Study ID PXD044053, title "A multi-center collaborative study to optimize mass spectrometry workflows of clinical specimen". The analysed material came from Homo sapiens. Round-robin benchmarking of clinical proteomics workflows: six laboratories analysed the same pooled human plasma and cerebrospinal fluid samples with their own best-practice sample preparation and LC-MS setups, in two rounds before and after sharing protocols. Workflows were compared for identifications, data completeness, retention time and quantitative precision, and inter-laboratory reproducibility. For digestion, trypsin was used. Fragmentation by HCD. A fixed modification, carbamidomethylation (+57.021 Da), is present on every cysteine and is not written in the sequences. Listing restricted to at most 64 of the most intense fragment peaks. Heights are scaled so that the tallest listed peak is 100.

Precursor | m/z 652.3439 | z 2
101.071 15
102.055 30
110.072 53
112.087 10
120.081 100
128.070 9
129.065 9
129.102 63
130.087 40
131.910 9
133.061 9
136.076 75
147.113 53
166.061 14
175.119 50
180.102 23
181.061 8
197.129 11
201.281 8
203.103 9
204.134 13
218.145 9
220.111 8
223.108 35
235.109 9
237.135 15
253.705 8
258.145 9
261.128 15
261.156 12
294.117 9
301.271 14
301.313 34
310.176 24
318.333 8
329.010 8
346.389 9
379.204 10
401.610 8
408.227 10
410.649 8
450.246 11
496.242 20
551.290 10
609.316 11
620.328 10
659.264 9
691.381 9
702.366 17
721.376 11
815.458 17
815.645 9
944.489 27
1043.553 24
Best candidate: LM(+15.99)VELHNLYR, secure, 98%
Mods: oxidation on M2
Calculated mass: 1302.6754 Da
Mass error: -1.7 ppm
Cleavages seen: 5 of 9
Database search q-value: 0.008
From protein: Peptidase inhibitor 16 (PI16, Q6UXB8)
Location: 35-44
Taxon: Homo sapiens
Neutral mass: 1302.673 Da
Order not fixed by the main ion series: L1-M2, H6-Y9
Marked peaks: 102.055 (immonium E) | 110.072 (immonium H) | 112.087 (immonium R-NH3) | 136.076 (immonium Y) | 175.119 (y1) | 197.129 (b2-CH4SO) | 261.128 (b2) | 408.227 (y6^2) | 702.366 (y5) | 721.376 (b6-H2O) | 815.458 (y6) | 944.489 (y7) | 1043.553 (y8)